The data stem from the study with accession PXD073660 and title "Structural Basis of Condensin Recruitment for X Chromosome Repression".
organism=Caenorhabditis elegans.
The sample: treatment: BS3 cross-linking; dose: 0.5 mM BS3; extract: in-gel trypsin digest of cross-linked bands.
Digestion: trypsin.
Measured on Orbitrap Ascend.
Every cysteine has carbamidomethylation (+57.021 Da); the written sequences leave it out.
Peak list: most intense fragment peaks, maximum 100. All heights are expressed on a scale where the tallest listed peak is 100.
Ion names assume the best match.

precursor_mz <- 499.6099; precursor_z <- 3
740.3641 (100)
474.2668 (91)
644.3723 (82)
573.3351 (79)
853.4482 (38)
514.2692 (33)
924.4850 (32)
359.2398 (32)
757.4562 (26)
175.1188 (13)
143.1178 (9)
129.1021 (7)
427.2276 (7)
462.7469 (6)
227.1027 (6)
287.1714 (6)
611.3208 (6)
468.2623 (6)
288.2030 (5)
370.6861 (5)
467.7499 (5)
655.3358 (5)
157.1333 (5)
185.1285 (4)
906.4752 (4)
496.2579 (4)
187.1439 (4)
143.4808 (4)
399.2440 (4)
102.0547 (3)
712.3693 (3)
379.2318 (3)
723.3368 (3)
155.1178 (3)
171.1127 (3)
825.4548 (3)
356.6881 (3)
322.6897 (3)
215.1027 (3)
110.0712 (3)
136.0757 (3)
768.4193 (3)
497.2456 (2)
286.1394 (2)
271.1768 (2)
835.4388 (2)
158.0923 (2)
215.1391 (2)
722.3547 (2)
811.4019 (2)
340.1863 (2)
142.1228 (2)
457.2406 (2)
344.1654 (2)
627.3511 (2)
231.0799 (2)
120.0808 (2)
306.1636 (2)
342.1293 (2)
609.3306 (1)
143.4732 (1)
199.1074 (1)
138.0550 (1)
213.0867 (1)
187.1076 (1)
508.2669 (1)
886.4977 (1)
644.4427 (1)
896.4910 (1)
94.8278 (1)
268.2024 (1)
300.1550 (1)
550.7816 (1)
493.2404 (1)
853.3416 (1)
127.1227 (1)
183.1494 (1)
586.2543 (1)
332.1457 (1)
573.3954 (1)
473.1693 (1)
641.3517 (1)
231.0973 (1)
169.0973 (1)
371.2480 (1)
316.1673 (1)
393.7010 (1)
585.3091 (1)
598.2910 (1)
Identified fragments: 175.1188: y1 +R; 288.2030: y2 +L; 359.2398: y3 +A; 474.2668: y4 +D; 573.3351: y5 +V; 287.1714: y5(2+); 644.3723: y6 +A; 322.6897: y6(2+); 757.4562: y7 +L; 379.2318: y7(2+); 886.4977: y8 +E; 155.1178: b1 +(+26.02)-K; 268.2024: b2 +L; 399.2440: b3 +M; 514.2692: b4 +D; 611.3208: b5 +P; 306.1636: b5(2+); 740.3641: b6 +E; 370.6861: b6(2+); 853.4482: b7 +L; 427.2276: b7(2+); 924.4850: b8 +A; 462.7469: b8(2+); 158.0923: y1-17; 271.1768: y2-17; 457.2406: y4-17; 627.3511: y6-17; 496.2579: b4-18; 497.2456: b4-17; 722.3547: b6-18; 723.3368: b6-17; 835.4388: b7-18; 906.4752: b8-18; 127.1227: a1; 371.2480: a3; 712.3693: a6; 825.4548: a7; 896.4910: a8; 143.1178: AV-28 internal; 157.1333: LA-28 internal; 171.1127: AV internal; 185.1285: LA internal; 187.1076: VD-28 internal; 199.1074: PE-28 internal; 213.0867: DP internal; 215.1027: VD internal; 227.1027: PE internal; 286.1394: AVD internal; 300.1550: DAL internal; 340.1863: PEL internal; 342.1293: DPE internal; 473.1693: MDPE internal; 102.0547: imm(E)
Plausible peptides:
- (+26.02)-KLMDPELAVDALR: favoured, 70%
Neutral mass: 1495.808 Da